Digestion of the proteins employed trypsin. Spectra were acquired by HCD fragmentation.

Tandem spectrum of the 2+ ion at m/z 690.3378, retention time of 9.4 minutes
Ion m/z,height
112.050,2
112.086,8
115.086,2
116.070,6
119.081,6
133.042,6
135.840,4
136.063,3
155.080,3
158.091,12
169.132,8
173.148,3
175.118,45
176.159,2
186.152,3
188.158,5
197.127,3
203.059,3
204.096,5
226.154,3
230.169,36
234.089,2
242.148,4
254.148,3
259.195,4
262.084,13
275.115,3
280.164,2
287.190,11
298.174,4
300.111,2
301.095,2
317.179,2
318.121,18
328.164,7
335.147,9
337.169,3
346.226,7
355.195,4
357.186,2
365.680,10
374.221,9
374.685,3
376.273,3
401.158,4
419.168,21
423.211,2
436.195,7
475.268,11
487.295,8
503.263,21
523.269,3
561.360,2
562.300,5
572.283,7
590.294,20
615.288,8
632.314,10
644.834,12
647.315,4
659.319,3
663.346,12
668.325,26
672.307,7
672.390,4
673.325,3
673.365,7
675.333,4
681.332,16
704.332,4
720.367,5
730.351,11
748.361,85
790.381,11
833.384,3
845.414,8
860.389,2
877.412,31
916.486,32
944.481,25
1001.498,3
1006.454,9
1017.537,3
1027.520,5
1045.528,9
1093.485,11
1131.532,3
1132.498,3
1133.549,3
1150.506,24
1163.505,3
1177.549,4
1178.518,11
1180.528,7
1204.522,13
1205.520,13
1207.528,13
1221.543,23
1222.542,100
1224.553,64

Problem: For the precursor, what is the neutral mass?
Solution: M = (m/z − 1.00728) × 2 = 1378.661 Da.

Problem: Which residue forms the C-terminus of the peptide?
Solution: Arginine, R.

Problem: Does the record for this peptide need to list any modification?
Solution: Yes - a TMT 6/10/11-plex tag on the N-terminus and carbamidomethylation on C10.

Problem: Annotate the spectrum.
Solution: R-NH3 immonium at 112.09 | C(cam) immonium at 133.04 | int(GP) at 155.08 | y(1)-NH3 at 158.09 | int(PV-CO) at 169.13 | y(1) at 175.12 | int(PV) at 197.13 | tag ion at 230.17 | int(TC[Carbamidomethyl]-CO) at 234.09 | int(GPV) at 254.15 | a(1) at 259.20 | int(TC[Carbamidomethyl]) at 262.08 | int(PVT-H2O) at 280.16 | b(1) at 287.19 | int(PVT) at 298.17 | y(2)-NH3 at 318.12 | y(2) at 335.15 | a(2) at 346.23 | int(TGPV) at 355.20 | b(2) at 374.22 | y(3)-NH3 at 419.17 | y(3) at 436.20 | a(3) at 475.27 | b(3) at 503.26 | a(4) at 562.30 | b(4)-H2O at 572.28 | b(4) at 590.29 | y(5)-NH3 at 615.29 | y(5) at 632.31 | y(6)-NH3 at 672.31 | b(5)-H2O at 673.33 | precursor-H2O^2 at 681.33 | a(6) at 720.37 | b(6)-H2O at 730.35 | b(6) at 748.36 | y(7) at 790.38 | b(7) at 845.41 | y(8)-NH3 at 860.39 | y(8) at 877.41 | a(8) at 916.49 | b(8) at 944.48 | y(9) at 1006.45 | a(9) at 1017.54 | b(9)-H2O at 1027.52 | b(9) at 1045.53 | y(10) at 1093.49

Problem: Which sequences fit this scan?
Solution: [TMT6plex]-GSESTGPVTC[Carbamidomethyl]R
Estimated confidence: very strong
Competing matches: none in contention

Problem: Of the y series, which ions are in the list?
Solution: y1, y2, y3, y5, y7, y8, y9 and y10.

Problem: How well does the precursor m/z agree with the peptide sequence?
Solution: Since the calculated m/z is 690.3430, the error works out to -7.5 ppm.